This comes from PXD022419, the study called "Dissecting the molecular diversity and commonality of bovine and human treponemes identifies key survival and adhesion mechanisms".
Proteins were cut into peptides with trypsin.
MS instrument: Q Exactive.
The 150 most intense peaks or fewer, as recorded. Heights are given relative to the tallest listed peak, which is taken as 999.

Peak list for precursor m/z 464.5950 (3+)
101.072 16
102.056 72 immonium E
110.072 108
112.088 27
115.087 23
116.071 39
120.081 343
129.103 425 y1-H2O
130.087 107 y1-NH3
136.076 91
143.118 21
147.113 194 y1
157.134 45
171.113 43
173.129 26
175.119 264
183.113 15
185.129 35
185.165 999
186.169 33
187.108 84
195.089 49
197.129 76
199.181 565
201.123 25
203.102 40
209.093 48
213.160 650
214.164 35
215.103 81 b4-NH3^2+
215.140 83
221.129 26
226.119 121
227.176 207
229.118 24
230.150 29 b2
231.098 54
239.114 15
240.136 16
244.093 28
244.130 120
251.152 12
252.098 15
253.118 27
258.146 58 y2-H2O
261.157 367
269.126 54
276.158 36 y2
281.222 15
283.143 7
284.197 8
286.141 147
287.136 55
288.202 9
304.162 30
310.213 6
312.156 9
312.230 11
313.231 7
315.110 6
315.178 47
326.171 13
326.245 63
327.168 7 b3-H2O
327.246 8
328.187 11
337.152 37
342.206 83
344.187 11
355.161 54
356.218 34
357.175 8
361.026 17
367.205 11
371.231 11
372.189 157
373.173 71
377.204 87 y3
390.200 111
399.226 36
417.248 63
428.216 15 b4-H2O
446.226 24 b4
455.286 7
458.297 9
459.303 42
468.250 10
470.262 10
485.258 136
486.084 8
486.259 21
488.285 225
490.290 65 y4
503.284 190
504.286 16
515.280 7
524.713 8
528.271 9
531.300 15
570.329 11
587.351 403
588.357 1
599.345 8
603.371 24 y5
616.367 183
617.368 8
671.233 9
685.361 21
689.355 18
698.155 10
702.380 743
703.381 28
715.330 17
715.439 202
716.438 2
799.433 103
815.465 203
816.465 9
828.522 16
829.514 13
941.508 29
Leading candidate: TKDTITEILTEK
Confidence: 90%
Calculated mass: 1390.7555 Da
Bond coverage: 7 of 11
Likely interfering peptide: LLDVALER (2+), giving 175.119 -> y1; 227.176 -> b2; 304.162 -> y2; 342.206 -> b3; 417.248 -> y3; 488.285 -> y4; 587.351 -> y5; 702.380 -> y6; 815.465 -> y7